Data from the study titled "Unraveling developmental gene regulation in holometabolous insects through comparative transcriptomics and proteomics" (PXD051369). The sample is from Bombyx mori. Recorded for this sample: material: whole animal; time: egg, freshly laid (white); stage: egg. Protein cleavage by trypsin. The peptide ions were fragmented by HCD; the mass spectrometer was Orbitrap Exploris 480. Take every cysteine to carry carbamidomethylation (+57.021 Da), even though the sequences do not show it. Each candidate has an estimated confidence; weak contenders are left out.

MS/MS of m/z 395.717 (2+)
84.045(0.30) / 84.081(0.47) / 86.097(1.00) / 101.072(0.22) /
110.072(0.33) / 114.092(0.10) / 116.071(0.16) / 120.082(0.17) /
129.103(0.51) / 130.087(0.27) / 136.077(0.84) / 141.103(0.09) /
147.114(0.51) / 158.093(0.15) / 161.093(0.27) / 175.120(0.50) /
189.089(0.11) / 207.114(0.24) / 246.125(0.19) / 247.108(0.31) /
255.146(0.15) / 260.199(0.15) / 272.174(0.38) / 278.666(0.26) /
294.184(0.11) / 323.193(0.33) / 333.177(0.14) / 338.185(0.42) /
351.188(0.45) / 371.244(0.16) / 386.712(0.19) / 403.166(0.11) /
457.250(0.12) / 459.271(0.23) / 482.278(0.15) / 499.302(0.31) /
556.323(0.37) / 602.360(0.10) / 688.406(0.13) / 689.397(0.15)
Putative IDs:
#1 YAPGNLR	probable
Calculated mass: 789.4133 Da
Intensity explained: 34%
Bond coverage: 3 of 6
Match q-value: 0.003
Organism: Bombyx mori
Stretches of unproven order: Y1-A2, G4-L6
Fragment matches:
84.045(0.30) n/a / 84.081(0.47) n/a / 86.097(1.00) imm(L/I) / 101.072(0.22) n/a /
110.072(0.33) n/a / 114.092(0.10) n/a / 116.071(0.16) n/a / 120.082(0.17) n/a /
129.103(0.51) n/a / 130.087(0.27) n/a / 136.077(0.84) imm(Y) / 141.103(0.09) n/a /
147.114(0.51) n/a / 158.093(0.15) y1-NH3 / 161.093(0.27) n/a / 175.120(0.50) y1 /
189.089(0.11) n/a / 207.114(0.24) a2 / 246.125(0.19) n/a / 247.108(0.31) n/a /
255.146(0.15) n/a / 260.199(0.15) n/a / 272.174(0.38) n/a / 278.666(0.26) y5^2 /
294.184(0.11) n/a / 323.193(0.33) n/a / 333.177(0.14) n/a / 338.185(0.42) n/a /
351.188(0.45) n/a / 371.244(0.16) n/a / 386.712(0.19) precursor-H2O^2 / 403.166(0.11) n/a /
457.250(0.12) n/a / 459.271(0.23) y4 / 482.278(0.15) n/a / 499.302(0.31) n/a /
556.323(0.37) y5 / 602.360(0.10) n/a / 688.406(0.13) n/a / 689.397(0.15) n/a